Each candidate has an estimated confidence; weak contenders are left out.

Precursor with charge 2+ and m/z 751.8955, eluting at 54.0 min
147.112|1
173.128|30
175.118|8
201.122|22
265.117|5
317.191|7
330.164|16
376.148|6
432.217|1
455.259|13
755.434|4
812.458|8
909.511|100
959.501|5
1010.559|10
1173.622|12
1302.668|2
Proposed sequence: SIEYTPGPLLDAAR
Est. probability: 0.99
Calculated monoisotopic mass: 1501.7777 Da; Mass error: -0.8 ppm; Share of listed intensity explained: 95%; Cleavages seen: 9 of 13; Precursor neutral mass: 1501.776 Da
Fragment matches: 173.128 -> a2; 175.118 -> y1; 201.122 -> b2; 265.117 -> internal YT; 317.191 -> y3; 330.164 -> b3; 432.217 -> y4; 455.259 -> y9^2+; 755.434 -> y7; 812.458 -> y8; 909.511 -> y9; 1010.559 -> y10; 1173.622 -> y11; 1302.668 -> y12

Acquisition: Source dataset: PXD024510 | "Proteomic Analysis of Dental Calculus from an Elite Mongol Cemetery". Recorded for this sample: organism: Homo sapiens; material: dental calculus (archaeological); extract: SP3 protein extraction, trypsin digest. The proteins had been digested by trypsin. Mass spectrometer used: Q Exactive.